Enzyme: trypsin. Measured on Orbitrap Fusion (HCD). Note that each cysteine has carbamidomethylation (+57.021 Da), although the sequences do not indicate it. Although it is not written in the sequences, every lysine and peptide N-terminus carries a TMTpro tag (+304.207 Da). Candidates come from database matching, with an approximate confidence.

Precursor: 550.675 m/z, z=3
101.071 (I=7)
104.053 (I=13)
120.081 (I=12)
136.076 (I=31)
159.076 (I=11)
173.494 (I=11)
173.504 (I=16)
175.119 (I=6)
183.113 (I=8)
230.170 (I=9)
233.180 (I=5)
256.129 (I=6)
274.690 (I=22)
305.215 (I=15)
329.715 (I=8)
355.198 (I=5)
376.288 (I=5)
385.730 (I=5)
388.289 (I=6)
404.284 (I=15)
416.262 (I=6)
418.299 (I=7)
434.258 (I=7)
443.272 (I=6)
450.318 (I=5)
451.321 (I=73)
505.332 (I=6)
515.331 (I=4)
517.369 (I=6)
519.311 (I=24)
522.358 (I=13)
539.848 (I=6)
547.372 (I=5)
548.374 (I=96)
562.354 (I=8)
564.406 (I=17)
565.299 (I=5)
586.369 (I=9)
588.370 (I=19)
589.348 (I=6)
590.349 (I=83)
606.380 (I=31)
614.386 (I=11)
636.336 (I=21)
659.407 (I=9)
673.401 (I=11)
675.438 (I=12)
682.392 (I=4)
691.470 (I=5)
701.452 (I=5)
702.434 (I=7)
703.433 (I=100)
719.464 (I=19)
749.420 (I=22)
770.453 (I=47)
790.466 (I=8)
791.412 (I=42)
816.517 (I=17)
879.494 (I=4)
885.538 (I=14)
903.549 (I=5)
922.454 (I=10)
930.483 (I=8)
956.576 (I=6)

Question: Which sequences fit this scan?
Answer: VDALLSAQPK (99%)

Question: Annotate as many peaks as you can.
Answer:
mz,ion
451.321,y1
548.374,y2
274.690,y2++
404.284,b1
519.311,b2
590.349,b3
703.433,b4
816.517,b5
903.549,b6
659.407,y3-NH3
885.538,b6-H2O
956.576,b7-H2O
376.288,a1
562.354,a3
675.438,a4
159.076,int. SA
101.071,immonium Q
305.215,cleaved tag
Likely also present: LSTLCPSAVLQR/3 at m/z 550.32, with y1 175.119, y3 416.262, b2 505.332, y4 515.331, y5 586.369, b3 606.380, y6 673.401, b4 719.464, y7 770.453, b5 879.494, y8 930.483